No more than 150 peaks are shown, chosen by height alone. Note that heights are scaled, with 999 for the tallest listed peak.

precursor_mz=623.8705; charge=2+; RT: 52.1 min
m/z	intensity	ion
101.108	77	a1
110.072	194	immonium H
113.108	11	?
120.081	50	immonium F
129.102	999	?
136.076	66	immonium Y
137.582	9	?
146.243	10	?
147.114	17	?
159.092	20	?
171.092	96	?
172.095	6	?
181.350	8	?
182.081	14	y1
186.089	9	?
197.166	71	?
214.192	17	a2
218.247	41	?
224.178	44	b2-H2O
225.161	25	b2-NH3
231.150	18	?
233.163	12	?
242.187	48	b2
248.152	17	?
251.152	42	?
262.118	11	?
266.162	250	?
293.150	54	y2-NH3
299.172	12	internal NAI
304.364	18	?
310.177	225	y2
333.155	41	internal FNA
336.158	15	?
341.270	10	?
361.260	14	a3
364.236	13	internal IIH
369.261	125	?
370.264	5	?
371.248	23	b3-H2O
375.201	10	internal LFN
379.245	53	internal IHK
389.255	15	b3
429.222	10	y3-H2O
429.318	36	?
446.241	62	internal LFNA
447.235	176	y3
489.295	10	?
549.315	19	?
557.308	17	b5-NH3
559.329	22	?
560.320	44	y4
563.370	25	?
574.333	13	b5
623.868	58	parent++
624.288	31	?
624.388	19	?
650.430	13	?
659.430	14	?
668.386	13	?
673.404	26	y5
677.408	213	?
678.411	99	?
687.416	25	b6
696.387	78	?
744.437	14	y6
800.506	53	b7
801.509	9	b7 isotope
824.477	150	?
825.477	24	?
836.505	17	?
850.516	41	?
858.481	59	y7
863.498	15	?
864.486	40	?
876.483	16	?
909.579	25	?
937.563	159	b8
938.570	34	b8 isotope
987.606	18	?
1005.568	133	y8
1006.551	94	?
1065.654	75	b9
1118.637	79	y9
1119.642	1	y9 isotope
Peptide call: KLFNAIIHKY
ID confidence: high
PTMs: none
Molecular formula: C61H95N15O13
Calculated monoisotopic mass: 1245.7234 Da
Intensity explained: 42%
Backbone bonds with an ion: 9 of 9
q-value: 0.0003
Taxon: Homo sapiens

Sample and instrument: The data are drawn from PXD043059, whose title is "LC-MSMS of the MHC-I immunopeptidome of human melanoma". Source species: Homo sapiens. Sample details: extract: MHC class I immunoprecipitated peptides. The peptides went into the measurement without being digested by a protease. The mass spectrometer was orbitrap.